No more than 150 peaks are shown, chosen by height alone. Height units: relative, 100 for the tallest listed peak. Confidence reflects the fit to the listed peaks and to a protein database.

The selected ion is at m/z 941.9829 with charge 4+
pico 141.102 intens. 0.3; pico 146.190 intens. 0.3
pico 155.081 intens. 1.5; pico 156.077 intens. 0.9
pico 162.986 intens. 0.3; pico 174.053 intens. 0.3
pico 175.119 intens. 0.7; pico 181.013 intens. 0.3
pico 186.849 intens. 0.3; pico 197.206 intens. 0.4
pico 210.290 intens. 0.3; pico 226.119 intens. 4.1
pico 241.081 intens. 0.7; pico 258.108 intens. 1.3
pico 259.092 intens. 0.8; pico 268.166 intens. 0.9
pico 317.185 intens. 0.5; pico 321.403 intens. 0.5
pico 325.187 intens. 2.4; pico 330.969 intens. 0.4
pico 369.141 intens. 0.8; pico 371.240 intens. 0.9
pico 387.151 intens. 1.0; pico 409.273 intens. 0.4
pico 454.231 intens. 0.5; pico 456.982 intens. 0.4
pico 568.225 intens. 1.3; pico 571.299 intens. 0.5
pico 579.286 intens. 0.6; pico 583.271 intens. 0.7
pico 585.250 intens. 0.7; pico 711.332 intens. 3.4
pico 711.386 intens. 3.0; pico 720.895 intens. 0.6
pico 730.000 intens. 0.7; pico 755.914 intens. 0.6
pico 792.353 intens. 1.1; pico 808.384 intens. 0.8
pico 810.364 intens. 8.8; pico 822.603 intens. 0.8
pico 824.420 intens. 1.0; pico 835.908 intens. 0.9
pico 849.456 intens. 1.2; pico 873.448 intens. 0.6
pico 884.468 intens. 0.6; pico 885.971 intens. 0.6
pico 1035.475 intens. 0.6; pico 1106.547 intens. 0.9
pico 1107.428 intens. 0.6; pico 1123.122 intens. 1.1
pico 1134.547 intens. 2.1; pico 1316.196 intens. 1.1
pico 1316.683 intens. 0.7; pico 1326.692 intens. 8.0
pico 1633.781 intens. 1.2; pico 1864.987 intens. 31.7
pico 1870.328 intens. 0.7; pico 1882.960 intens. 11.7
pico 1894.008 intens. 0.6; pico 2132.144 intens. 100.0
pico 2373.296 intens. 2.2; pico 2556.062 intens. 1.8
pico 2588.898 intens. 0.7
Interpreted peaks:
175.119 → y1
1326.692 → y13
755.914 → y15^2
884.468 → y17^2
1864.987 → y18
2132.144 → y21
711.386 → y21^3
1123.122 → y22^2
2373.296 → y23
1316.196 → y25^2
226.119 → b2
585.250 → b5
810.364 → b7
1035.475 → b9
1134.547 → b10
1633.781 → b14
571.299 → y11-NH3^2
568.225 → b5-NH3
792.353 → b7-H2O
1106.547 → a10
1882.960 → precursor^2
155.081 → int(PG)
241.081 → int(EE-H2O)
258.108 → int(EQ)
259.092 → int(EE)
268.166 → int(LPG)
325.187 → int(PQV)
369.141 → int(EEQ-H2O)
387.151 → int(EEQ)
454.231 → int(PQVE)
583.271 → int(PQVEE)
711.332 → int(PQVEEQ)
Sequence: QPEETPQPQVEEQLPGLPAWALPAPTTRPGMATAR
How sure: about even

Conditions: Source organism: Mus musculus. Experimental condition: material: RNA pull-down eluate from differentiated neuronal cell lysate; extract: desthiobiotinylated RNA affinity purification. Peptides were produced with trypsin as the protease. The data come from Q Exactive HF. Note that fragments of known charge are reported as if singly charged.